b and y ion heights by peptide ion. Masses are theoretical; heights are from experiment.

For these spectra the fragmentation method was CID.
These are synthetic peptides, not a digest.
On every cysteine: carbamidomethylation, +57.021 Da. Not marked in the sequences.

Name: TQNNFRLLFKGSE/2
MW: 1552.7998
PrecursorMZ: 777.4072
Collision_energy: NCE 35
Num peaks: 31
230.114 21 b2
235.092 3 y2
292.114 11 y3
344.156 12 b3
381.188 8 b6++
397.226 7 y7++
420.209 294 y4
437.730 12 b7++
458.199 21 b4
475.277 8 y8++
494.272 22 b8++
567.277 355 y5
605.268 51 b5
631.854 95 b10++
660.365 491 b11++
662.854 144 y11++
680.361 111 y6
703.881 265 b12++
726.883 58 y12++
761.369 135 b6
793.445 50 y7
874.453 154 b7
949.547 123 y8
987.537 885 b8
1096.615 84 y9
1134.605 999 b9
1210.658 58 y10
1262.700 109 b10
1319.722 8 b11
1324.701 167 y11
1406.754 3 b12

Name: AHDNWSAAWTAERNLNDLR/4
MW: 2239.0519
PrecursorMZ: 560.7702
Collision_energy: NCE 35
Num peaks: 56
162.569 1 b3++
175.119 8 y1
202.119 2 y3++
209.103 20 b2
259.140 10 y4++
288.203 179 y2
312.630 31 b5++
315.682 12 y5++
324.130 16 b3
356.146 147 b6++
372.704 13 y6++
391.664 148 b7++
401.214 84 y10+++
403.230 29 y3
438.173 30 b4
450.754 58 y7++
486.920 239 y12+++
499.560 71 b13+++
515.275 344 y8++
517.273 208 y4
520.223 222 b9++
537.575 27 b14+++
539.609 111 y14+++
550.794 610 y9++
570.747 154 b10++
601.318 629 y10++
601.636 629 y15+++
606.265 57 b11++
613.284 28 b16+++
624.253 58 b5
630.357 19 y5
639.650 24 y16+++
651.626 30 b17+++
670.786 40 b12++
677.993 33 y17+++
689.321 29 b18+++
694.357 999 y11++
711.284 84 b6
723.679 5 y18+++
729.876 343 y12++
744.400 45 y6
748.837 33 b13++
765.395 320 y13++
782.322 190 b7
805.858 156 b14++
808.911 60 y14++
853.359 206 b8
900.501 10 y7
919.422 14 b16++
976.935 3 b17++
1016.485 1 y17++
1033.477 1 b18++
1039.438 19 b9
1085.015 1 y18++
1100.581 9 y9
1140.486 1 b10

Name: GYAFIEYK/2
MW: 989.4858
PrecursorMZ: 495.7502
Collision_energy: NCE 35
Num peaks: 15
147.113 7 y1
221.092 350 b2
292.129 225 b3
310.176 99 y2
350.189 1 y5++
385.708 39 y6++
439.198 233 b4
439.219 233 y3
467.239 21 y7++
552.282 362 b5
552.303 362 y4
681.324 84 b6
699.371 568 y5
770.408 999 y6
844.388 44 b7

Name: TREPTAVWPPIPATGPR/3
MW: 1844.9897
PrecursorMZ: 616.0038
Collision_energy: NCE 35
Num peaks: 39
175.119 1 y1
251.143 1 y5++
258.156 2 b2
272.172 4 y2
293.153 1 b5++
299.669 19 y6++
329.193 5 y3
356.211 3 y7++
378.206 18 b7++
387.199 3 b3
430.241 4 y4
453.264 999 y9++
471.246 453 b8++
484.251 4 b4
501.278 4 y5
519.772 265 b9++
546.303 175 y10++
568.298 10 b10++
585.299 5 b5
598.331 89 y6
624.840 22 b11++
631.356 2 y12++
656.336 12 b6
673.367 3 b12++
681.880 4 y13++
708.885 3 b13++
711.415 5 y7
730.406 2 y14++
755.405 132 b7
759.409 34 b14++
787.920 11 b15++
808.468 158 y8
872.978 1 y16++
905.520 297 y9
941.484 453 b8
1038.537 2 b9
1091.600 5 y10
1135.589 1 b10
1248.674 3 b11

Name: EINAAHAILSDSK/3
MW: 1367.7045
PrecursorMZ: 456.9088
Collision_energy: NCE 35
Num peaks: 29
147.113 4 y1
175.090 2 y3++
218.606 31 y4++
234.145 128 y2
243.134 28 b2
275.148 165 y5++
318.659 1 b6++
331.690 13 y6++
349.172 23 y3
354.177 4 b7++
357.177 9 b3
367.208 9 y7++
428.214 11 b4
436.204 517 y4
467.261 7 b9++
471.256 819 y9++
506.775 999 y10++
510.777 1 b10++
549.288 655 y5
563.796 351 y11++
568.291 65 b11++
611.807 10 b12++
636.310 8 b6
662.372 8 y6
707.347 3 b7
733.409 5 y7
820.431 3 b8
870.468 1 y8
1020.547 1 b10

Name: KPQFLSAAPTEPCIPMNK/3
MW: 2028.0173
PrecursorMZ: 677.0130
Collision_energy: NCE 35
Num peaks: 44
226.155 14 b2
245.128 2 y4++
251.145 1 b4++
261.156 29 y2
351.203 3 b6++
354.214 9 b3
381.685 8 y6++
386.721 14 b7++
392.196 23 y3
422.240 57 b8++
430.212 706 y7++
470.766 16 b9++
489.249 959 y4
494.733 15 y8++
501.282 22 b4
521.290 63 b10++
545.257 4 y9++
585.811 999 b11++
593.783 975 y10++
602.333 77 y5
614.366 40 b5
629.302 64 y11++
634.338 43 b12++
664.820 13 y12++
701.398 27 b6
708.336 11 y13++
714.353 55 b13++
762.364 473 y6
772.435 637 b7
819.421 23 b15++
838.413 5 y15++
843.472 869 b8
859.416 878 y7
884.942 35 b16++
902.442 22 y16++
940.525 2 b9
950.968 7 y17++
988.459 58 y8
1041.573 43 b10
1089.507 27 y9
1170.615 210 b11
1186.559 80 y10
1257.597 1 y11
1415.666 3 y13

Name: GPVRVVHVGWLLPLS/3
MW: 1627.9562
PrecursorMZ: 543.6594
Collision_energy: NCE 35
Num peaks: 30
155.081 1 b2
219.134 10 y2
254.150 1 b3
255.163 1 b5++
304.698 2 b6++
316.187 262 y3
373.227 38 b7++
410.251 4 b4
422.761 50 b8++
429.271 19 y4
451.272 26 b9++
509.319 83 b5
511.295 7 y9++
542.355 1 y5
544.312 5 b10++
600.854 116 b11++
608.388 9 b6
610.364 1 y11++
657.396 999 b12++
688.414 3 y12++
705.922 46 b13++
728.434 2 y6
745.447 14 b7
762.464 828 b14++
785.456 2 y7
786.475 6 y14++
844.515 3 b8
884.524 6 y8
901.537 3 b9
1087.616 1 b10

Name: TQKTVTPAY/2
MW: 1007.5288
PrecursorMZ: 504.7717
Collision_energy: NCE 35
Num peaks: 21
182.081 167 y1
230.114 195 b2
230.132 195 b4++
253.118 42 y2
330.190 4 b6++
350.171 999 y3
358.208 30 b3
378.716 86 b7++
390.219 1 y7++
414.235 570 b8++
451.219 389 y4
454.248 33 y8++
459.256 25 b4
550.287 10 y5
558.325 304 b5
651.335 52 y6
659.372 912 b6
756.425 16 b7
779.430 518 y7
827.462 320 b8
907.488 5 y8

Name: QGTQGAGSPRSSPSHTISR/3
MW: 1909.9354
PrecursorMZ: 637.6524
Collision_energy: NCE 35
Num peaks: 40
186.087 2 b2
262.151 33 y2
287.135 48 b3
307.174 12 y5++
350.690 2 y6++
375.235 11 y3
399.217 63 y7++
415.194 19 b4
442.733 26 y8++
470.733 7 b10++
476.283 41 y4
486.249 6 y9++
514.249 11 b11++
557.765 43 b12++
564.299 26 y10++
600.274 37 b7
606.292 102 b13++
612.826 402 y11++
613.342 402 y5
649.808 4 b14++
656.342 178 y12++
684.853 484 y13++
687.306 14 b8
700.374 34 y6
718.337 17 b15++
720.371 272 y14++
748.882 999 y15++
768.861 8 b16++
797.426 108 y7
812.911 231 y16++
825.403 11 b17++
863.435 161 y17++
868.919 28 b18++
884.458 31 y8
891.946 99 y18++
940.460 3 b10
971.490 18 y9
1027.492 4 b11
1114.524 4 b12
1127.592 12 y10

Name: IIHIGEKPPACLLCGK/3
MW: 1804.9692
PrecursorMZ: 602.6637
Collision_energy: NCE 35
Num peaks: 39
204.134 8 y2
227.175 35 b2
239.128 8 y4++
239.163 8 b4++
267.674 6 b5++
332.195 16 b6++
364.165 342 y3
364.234 342 b3
396.242 10 b7++
411.204 12 y7++
444.769 23 b8++
459.730 23 y8++
477.249 167 y4
477.318 167 b4
508.257 211 y9++
528.814 109 b10++
534.340 65 b5
572.304 112 y10++
608.829 10 b11++
663.382 35 b6
665.336 999 y12++
665.371 999 b12++
721.878 710 y13++
721.913 710 b13++
750.364 75 y6
790.408 377 y14++
791.477 90 b7
801.928 42 b14++
821.401 37 y7
830.439 76 b15++
888.530 10 b8
918.454 46 y8
985.583 4 b9
1015.506 161 y9
1056.620 6 b10
1143.601 5 y10
1272.644 1 y11
1329.665 7 y12
1329.735 7 b12

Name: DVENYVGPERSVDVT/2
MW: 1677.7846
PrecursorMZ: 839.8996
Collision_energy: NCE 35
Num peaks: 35
334.161 16 y3
344.145 11 b3
403.206 1 y7++
433.229 5 y4
458.188 25 b4
480.243 1 y9++
520.261 9 y5
580.273 10 b10++
611.309 1 y11++
621.251 140 b5
623.789 25 b11++
668.331 17 y12++
673.323 45 b12++
676.362 43 y6
720.320 165 b6
730.836 374 b13++
732.852 56 y13++
777.341 38 b7
780.370 999 b14++
782.386 38 y14++
805.405 3 y7
874.394 1 b8
902.458 129 y8
959.479 492 y9
1003.437 24 b9
1058.548 180 y10
1159.538 68 b10
1221.611 29 y11
1246.570 31 b11
1335.654 19 y12
1345.638 154 b12
1460.665 54 b13
1464.697 3 y13
1559.734 2 b14
1563.765 1 y14